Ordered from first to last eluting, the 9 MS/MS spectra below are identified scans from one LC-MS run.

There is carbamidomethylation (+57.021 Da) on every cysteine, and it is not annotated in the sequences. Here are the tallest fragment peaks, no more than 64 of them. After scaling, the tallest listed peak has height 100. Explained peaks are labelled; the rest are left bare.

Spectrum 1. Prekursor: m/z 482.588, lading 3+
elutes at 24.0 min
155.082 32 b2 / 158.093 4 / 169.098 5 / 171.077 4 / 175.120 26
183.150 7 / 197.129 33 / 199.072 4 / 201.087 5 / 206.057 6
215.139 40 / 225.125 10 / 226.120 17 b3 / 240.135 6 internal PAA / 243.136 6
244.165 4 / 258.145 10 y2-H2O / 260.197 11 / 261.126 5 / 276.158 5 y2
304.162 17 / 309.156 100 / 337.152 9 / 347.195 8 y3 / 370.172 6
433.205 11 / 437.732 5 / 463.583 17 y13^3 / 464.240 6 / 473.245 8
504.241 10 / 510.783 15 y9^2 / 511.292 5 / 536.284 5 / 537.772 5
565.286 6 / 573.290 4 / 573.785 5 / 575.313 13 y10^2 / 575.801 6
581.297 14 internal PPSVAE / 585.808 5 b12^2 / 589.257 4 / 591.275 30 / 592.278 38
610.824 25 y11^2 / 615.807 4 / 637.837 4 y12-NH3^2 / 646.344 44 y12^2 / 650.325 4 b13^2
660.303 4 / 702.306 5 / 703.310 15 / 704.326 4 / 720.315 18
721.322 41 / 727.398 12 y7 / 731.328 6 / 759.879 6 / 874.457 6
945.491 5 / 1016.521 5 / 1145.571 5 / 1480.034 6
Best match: GPAAEHRPPSVAEK (99%)
Mods: none; Chemical formula: C62H100N20O20; Calculated mass: 1444.7423 Da
Another precursor seems to contribute: ELESAEER (2+), giving y1 175.120, b2 243.136, y2 304.162, y3 433.205, y4 504.241, y5 591.275, y6 720.315

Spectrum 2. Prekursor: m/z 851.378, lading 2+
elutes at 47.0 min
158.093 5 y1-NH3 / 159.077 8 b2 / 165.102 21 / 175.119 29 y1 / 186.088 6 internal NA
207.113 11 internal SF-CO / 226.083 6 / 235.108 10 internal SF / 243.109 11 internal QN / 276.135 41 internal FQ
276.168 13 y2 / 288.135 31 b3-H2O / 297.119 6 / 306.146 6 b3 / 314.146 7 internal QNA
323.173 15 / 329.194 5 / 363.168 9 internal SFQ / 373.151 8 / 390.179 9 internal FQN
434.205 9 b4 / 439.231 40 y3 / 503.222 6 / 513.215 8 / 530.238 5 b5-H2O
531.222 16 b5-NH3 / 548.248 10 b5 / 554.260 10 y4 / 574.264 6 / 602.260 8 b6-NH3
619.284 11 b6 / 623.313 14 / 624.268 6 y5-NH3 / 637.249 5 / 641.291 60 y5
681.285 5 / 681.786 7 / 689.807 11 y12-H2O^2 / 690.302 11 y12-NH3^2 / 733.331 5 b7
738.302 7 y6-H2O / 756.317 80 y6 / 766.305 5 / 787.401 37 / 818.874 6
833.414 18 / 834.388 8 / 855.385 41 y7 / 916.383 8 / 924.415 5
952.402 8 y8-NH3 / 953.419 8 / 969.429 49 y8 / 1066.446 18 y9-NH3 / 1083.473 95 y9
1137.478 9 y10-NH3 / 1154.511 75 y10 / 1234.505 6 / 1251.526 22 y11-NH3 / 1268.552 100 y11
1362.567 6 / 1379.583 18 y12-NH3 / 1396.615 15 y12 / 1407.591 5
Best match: ASFQNANNVDSDYTR (99%)
Mods: none; Chemical formula: C70H104N22O28; Calculated mass: 1700.7390 Da; From protein: Uncharacterized protein (A0A8R2HTL0); Location: 78-92; Species: Bombyx mori

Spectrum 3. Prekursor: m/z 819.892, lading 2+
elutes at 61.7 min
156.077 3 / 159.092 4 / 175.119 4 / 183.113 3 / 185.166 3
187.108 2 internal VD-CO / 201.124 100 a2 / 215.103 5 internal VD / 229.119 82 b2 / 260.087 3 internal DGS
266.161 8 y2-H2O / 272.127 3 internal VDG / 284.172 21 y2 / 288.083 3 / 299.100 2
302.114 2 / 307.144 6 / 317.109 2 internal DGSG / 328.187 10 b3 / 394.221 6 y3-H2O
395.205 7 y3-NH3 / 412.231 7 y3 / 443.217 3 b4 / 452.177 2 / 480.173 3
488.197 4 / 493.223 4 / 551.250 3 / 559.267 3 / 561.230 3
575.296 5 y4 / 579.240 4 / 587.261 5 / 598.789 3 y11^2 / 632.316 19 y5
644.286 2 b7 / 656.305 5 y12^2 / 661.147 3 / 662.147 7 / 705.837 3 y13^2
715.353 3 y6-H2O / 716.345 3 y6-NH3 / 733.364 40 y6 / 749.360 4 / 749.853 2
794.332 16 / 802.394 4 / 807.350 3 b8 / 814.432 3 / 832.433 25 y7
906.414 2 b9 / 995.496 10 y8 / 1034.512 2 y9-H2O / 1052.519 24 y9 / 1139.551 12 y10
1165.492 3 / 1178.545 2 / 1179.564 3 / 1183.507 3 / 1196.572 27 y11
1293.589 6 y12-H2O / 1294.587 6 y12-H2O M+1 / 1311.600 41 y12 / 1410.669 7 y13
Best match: DLVDGSGYVTGYQHK (99%)
Mods: none; Chemical formula: C72H107N19O25; Calculated mass: 1637.7686 Da; From protein: Tubulin polymerization-promoting protein homolog (101741645, A0A8R1WNF3); Location: 184-198; Species: Bombyx mori

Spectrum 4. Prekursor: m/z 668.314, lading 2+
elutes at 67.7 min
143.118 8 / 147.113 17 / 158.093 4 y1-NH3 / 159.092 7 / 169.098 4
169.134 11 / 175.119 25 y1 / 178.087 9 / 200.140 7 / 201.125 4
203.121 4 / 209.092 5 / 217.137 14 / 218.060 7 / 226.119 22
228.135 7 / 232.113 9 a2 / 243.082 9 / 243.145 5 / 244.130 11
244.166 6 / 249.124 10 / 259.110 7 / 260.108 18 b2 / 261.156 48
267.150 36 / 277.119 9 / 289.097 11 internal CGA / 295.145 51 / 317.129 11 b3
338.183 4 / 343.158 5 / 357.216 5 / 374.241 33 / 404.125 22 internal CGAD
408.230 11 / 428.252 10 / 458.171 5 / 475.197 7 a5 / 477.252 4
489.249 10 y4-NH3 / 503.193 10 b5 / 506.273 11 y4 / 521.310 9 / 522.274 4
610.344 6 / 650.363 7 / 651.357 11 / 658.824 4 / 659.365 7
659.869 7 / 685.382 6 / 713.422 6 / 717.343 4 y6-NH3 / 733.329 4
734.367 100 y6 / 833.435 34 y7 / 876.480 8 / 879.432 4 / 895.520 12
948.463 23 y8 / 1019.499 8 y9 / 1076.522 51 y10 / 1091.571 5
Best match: VCGADVPMPYAR (99%)
Mods: only the fixed ones; Chemical formula: C57H90N16O17S2; Calculated mass: 1334.6111 Da; From protein: Pyruvate dehydrogenase E1 component subunit beta (733134, A0A8R2GB13); Location: 325-336; Species: Bombyx mori

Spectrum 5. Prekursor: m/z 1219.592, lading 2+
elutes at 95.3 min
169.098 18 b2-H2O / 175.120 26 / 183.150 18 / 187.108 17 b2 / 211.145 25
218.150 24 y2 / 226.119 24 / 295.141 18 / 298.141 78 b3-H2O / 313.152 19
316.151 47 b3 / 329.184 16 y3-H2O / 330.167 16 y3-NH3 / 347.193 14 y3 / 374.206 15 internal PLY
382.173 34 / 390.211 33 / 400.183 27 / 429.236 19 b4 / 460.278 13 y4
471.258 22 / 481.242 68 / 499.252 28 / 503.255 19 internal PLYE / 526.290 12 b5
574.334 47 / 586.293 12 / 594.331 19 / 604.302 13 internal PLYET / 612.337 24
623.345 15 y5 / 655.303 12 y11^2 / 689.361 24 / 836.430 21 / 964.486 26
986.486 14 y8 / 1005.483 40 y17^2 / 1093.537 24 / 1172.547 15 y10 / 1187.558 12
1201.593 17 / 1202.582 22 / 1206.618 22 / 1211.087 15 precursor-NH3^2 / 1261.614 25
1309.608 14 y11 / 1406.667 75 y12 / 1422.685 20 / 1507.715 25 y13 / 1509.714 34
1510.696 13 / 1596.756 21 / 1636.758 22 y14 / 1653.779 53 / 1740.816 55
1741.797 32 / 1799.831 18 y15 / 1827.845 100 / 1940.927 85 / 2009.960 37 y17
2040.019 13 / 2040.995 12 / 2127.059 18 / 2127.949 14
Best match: VSELPLYETPHADYAEYLEAK (99%)
Mods: none; Chemical formula: C112H164N24O37; Calculated mass: 2437.1689 Da

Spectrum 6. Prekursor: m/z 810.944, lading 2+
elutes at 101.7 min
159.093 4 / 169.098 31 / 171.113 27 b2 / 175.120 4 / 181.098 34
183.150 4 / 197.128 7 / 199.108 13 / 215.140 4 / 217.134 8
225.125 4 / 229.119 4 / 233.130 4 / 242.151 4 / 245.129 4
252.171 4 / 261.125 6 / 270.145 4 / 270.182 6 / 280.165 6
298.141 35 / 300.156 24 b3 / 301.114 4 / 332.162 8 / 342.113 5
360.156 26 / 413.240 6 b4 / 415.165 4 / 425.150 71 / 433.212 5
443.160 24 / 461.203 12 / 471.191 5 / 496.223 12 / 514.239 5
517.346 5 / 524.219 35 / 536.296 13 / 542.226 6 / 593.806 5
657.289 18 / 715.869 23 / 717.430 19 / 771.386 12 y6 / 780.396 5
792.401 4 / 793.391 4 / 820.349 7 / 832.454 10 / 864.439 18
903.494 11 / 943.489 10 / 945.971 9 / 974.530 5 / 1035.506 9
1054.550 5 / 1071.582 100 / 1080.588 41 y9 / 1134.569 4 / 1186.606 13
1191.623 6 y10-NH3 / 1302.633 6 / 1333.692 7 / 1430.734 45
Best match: AVELQPVLNELMHK (90%)
Mods: none; Chemical formula: C72H121N19O21S; Calculated mass: 1619.8705 Da

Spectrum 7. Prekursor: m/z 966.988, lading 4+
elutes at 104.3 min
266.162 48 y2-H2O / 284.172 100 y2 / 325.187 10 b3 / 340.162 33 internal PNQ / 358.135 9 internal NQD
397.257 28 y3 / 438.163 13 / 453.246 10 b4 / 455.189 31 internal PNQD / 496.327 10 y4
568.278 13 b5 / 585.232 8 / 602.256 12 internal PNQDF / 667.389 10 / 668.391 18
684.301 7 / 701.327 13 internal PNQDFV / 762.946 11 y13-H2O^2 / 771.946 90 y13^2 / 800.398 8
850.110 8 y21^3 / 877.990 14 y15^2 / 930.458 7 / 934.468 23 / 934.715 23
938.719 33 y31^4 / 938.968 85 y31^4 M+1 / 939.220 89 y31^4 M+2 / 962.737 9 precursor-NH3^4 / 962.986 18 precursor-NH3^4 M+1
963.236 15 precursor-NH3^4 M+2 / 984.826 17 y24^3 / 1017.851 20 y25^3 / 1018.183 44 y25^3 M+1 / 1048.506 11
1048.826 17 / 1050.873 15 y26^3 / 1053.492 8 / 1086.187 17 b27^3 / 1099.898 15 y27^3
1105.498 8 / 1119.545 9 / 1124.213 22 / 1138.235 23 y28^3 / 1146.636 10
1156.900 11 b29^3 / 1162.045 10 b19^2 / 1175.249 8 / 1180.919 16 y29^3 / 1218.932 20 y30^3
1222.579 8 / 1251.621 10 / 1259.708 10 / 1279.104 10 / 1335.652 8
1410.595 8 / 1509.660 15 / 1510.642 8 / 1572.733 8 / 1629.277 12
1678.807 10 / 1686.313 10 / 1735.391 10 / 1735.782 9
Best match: IPNQDFVVFQEYRTDEEPDAPFRYEAVIVIHK (90%)
Mods: none; Chemical formula: C178H262N44O53; Calculated mass: 3863.9159 Da; From protein: Transferrin (692564, O97158); Location: 85-116; Species: Bombyx mori

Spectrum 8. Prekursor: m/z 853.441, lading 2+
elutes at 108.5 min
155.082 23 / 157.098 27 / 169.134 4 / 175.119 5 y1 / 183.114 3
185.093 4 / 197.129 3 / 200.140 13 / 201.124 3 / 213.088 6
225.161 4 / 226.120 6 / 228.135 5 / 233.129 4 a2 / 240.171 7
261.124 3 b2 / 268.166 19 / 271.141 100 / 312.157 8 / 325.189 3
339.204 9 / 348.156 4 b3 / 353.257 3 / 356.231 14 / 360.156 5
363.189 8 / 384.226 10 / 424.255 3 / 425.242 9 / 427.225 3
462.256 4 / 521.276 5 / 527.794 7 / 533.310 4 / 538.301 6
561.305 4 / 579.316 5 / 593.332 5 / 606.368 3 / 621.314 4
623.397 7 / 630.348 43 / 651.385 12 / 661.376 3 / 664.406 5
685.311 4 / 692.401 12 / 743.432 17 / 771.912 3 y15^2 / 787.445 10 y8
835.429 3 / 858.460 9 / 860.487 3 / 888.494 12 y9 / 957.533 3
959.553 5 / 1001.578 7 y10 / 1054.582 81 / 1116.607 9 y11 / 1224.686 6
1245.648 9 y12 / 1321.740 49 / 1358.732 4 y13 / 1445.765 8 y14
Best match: YPSLEDLTGAAQALTR (90%)
Mods: none; Chemical formula: C74H120N20O26; Calculated mass: 1704.8683 Da; From protein: procollagen-proline 4-dioxygenase (692683, Q53EK0); Location: 122-137; Species: Bombyx mori
Another precursor seems to contribute: GVNLPGIPVDLPAVSEK (2+), giving b2 157.098, b3 271.141, y3 363.189, b4 384.226, y4 462.256, b6 538.301, y6 630.348, b7 651.385, y7 743.432, y8 858.460, y9 957.533, y10 1054.582, y12 1224.686, y13 1321.740

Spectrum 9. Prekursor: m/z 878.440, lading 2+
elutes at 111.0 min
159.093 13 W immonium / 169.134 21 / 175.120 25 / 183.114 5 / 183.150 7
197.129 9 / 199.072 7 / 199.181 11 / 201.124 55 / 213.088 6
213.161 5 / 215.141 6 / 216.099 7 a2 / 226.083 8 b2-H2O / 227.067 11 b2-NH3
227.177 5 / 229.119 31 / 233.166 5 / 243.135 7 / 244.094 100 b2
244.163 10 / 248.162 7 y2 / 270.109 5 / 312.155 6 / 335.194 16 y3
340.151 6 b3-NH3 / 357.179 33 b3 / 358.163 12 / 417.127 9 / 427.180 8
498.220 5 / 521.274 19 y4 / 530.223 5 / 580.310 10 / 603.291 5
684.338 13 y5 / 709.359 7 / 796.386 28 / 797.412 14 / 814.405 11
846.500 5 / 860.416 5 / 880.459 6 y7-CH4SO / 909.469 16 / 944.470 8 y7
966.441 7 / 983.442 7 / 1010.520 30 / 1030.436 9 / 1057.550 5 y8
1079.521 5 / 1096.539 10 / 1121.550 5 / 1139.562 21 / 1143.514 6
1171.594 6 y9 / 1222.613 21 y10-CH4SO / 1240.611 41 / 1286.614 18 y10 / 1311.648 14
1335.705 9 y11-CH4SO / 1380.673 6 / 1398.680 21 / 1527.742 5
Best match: DQLIDNLM[+15.9949]LYWSTK (99%)
Mods: oxidation on M8; Chemical formula: C79H122N18O25S; Calculated mass: 1754.8549 Da

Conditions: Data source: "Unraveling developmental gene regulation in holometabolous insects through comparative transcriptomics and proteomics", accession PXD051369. Organism(s): Bombyx mori. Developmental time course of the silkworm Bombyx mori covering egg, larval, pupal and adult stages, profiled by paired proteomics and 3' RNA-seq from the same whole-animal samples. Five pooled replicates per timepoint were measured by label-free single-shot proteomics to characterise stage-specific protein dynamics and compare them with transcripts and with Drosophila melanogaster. Sample conditions: material: whole animal; time: pupa, day 3 post-pupation; stage: pupa. The digest was prepared with trypsin. The instrument in this experiment was Orbitrap Exploris 480; ions were fragmented by HCD.